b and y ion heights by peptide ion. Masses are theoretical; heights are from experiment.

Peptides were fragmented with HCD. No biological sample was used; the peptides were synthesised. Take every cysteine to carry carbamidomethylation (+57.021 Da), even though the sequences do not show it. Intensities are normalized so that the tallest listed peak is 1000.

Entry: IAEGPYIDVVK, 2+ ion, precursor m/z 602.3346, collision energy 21
peak 147.11 90 y1
peak 185.13 1000 b2
peak 246.18 60 y2
peak 314.17 340 b3
peak 345.25 40 y3
peak 371.19 200 b4
peak 417.24 100 y7++
peak 445.75 60 y8++
peak 460.28 200 y4
peak 510.27 350 y9++
peak 545.79 160 y10++
peak 573.36 90 y5
peak 631.31 20 b6
peak 736.42 20 y6
peak 744.39 30 b7
peak 833.48 350 y7
peak 859.42 20 b8
peak 890.50 570 y8
peak 958.49 20 b9
peak 1019.54 680 y9
peak 1057.56 20 b10
peak 1090.58 260 y10

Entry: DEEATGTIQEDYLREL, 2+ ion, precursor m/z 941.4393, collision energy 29
peak 132.10 20 y1
peak 245.08 990 b2
peak 374.12 910 b3
peak 417.25 450 y3
peak 445.16 390 b4
peak 530.33 230 y4
peak 533.26 20 y8++
peak 546.20 200 b5
peak 693.39 440 y5
peak 704.27 120 b7
peak 719.36 40 y12++
peak 754.88 30 y13++
peak 808.42 330 y6
peak 817.36 20 b8
peak 937.46 460 y7
peak 1065.52 1000 y8
peak 1178.61 530 y9
peak 1279.65 300 y10
peak 1336.67 900 y11
peak 1437.72 610 y12
peak 1508.76 210 y13
peak 1621.73 40 b14
peak 1637.80 40 y14

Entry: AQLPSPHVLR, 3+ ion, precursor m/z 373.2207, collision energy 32
peak 175.12 170 y1
peak 200.10 610 b2
peak 262.67 600 y4++
peak 288.20 140 y2
peak 311.20 1000 y5++
peak 313.19 30 b3
peak 354.71 160 y6++
peak 387.27 430 y3
peak 403.24 240 y7++
peak 459.78 30 y8++
peak 524.33 360 y4
peak 621.38 860 y5
peak 708.42 480 y6
peak 805.47 280 y7